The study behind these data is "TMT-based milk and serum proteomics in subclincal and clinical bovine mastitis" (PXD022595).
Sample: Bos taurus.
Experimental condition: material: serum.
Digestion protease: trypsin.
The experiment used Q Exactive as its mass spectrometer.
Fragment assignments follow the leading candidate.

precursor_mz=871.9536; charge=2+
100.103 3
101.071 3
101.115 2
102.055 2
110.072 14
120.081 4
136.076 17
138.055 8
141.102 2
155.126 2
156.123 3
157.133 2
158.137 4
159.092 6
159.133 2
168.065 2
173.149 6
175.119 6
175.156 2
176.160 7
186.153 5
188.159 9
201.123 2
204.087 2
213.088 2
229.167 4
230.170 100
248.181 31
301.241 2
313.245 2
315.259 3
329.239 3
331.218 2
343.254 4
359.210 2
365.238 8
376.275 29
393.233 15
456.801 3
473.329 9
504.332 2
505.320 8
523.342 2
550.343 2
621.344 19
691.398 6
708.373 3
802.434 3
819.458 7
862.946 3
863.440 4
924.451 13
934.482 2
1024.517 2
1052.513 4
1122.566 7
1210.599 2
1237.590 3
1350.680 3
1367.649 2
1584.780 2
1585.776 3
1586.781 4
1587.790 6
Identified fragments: 376.275 -> y(1) +K(tmt), 505.320 -> y(2) +E, 691.398 -> y(3) +W, 819.458 -> y(4) +Q, 934.482 -> y(5) +D, 1122.566 -> y(7) +ST, 1237.590 -> y(8) +D, 1350.680 -> y(9) +L, 393.233 -> b(1) +(tmt)-Y, 621.344 -> b(3) +LD, 708.373 -> b(4) +S, 924.451 -> b(6) +TD, 1052.513 -> b(7) +Q, 802.434 -> y(4)-17, 365.238 -> a(1), 1024.517 -> a(7), 862.946 -> precursor-18^2, 863.440 -> precursor-17^2, 101.071 -> imm(Q), 102.055 -> imm(E), 136.076 -> imm(Y), 159.092 -> imm(W), 230.170 -> intact tag
Proposed sequence: (tmt)-YLDSTDQWEK(tmt)
Probability: 99%
Chemical formula: C73[13C]8H121N15[15N]2O25; Monoisotopic mass: 1741.8929 Da; Precursor error: -0.1 ppm; Matched intensity: 60%; Termini: one end was not made by the enzyme; Stretches of unproven order: none